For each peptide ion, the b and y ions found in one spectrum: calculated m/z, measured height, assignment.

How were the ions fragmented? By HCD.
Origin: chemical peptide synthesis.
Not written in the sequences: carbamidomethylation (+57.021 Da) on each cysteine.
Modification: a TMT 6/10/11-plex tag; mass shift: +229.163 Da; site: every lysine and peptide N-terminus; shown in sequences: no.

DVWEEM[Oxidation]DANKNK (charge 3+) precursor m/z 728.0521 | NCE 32
345.1971 24.00 [b1]
376.2757 9.00 [y1]
424.2919 6.00 [y3 2+]
444.2656 18.01 [b2]
481.3134 7.00 [y4 2+]
490.3187 10.00 [y2]
516.8319 100.00 [y5 2+]
574.3454 9.00 [y6 2+]
630.3448 12.00 [b3]
647.8631 5.00 [y7 2+]
712.3844 7.00 [y8 2+]
759.3875 14.00 [b4]
776.9057 5.00 [y9 2+]
846.9188 4.00 [b10 2+]
847.5765 2.00 [y3]
869.9454 7.00 [y10 2+]
888.4301 12.00 [b5]
903.9402 5.00 [b11 2+]
919.4796 8.00 [y11 2+]
961.6195 2.00 [y4]
1147.6836 2.00 [y6]
1150.4924 11.00 [b7]
1806.8733 2.00 [b11]

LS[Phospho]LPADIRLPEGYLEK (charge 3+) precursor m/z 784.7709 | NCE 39
253.1628 5.00 [y2 2+]
343.2543 18.01 [b1]
376.2757 17.00 [y1]
505.3183 5.00 [y2]
510.2526 3.00 [b2]
532.7949 3.00 [y7 2+]
588.3230 2.00 [b8 2+]
589.3369 2.00 [y8 2+]
618.4024 4.00 [y3]
623.3367 2.00 [b3]
667.3875 3.00 [y9 2+]
723.9295 100.00 [y10 2+]
781.4657 2.00 [y4]
791.4266 1.00 [b5]
838.4872 7.00 [y5]
865.4879 8.00 [y13 2+]
906.4535 8.00 [b6]
922.0300 4.00 [y14 2+]
967.5298 1.00 [y6]
1064.5825 9.00 [y7]
1177.6666 2.00 [y8]

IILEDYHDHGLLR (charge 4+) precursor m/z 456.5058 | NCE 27
175.1190 4.00 [y1]
283.1559 1.00 [y7 3+]
288.2030 5.00 [y2]
298.1874 2.00 [y5 2+]
337.5104 11.00 [y8 3+]
343.2543 37.01 [b1]
355.7008 3.00 [y6 2+]
375.8527 5.00 [y9 3+]
401.2871 2.00 [y3]
418.8669 2.00 [y10 3+]
424.2303 24.00 [y7 2+]
455.9049 3.00 [b9 3+]
456.3383 100.00 [b2]
456.5616 4.00 [y11 3+]
458.3085 11.00 [y4]
505.7620 25.00 [y8 2+]
563.2755 50.00 [y9 2+]
569.4224 31.01 [b3]
595.3674 14.00 [y5]
614.8242 2.00 [b8 2+]
627.7968 56.01 [y10 2+]
684.3387 13.00 [y11 2+]
698.4650 4.00 [b4]
710.3944 10.00 [y6]
813.4919 7.00 [b5]
847.4533 2.00 [y7]

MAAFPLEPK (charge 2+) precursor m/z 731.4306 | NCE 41
361.2107 41.99 [b1]
376.2757 17.00 [y1]
432.2478 62.01 [b2]
473.3285 100.00 [y2]
503.2849 77.98 [b3]
602.3711 8.00 [y3]
650.3533 40.99 [b4]
715.4551 3.00 [y4]
747.4061 3.00 [b5]
812.5079 18.01 [y5]
860.4902 6.00 [b6]
959.5764 3.00 [y6]
989.5328 5.00 [b7]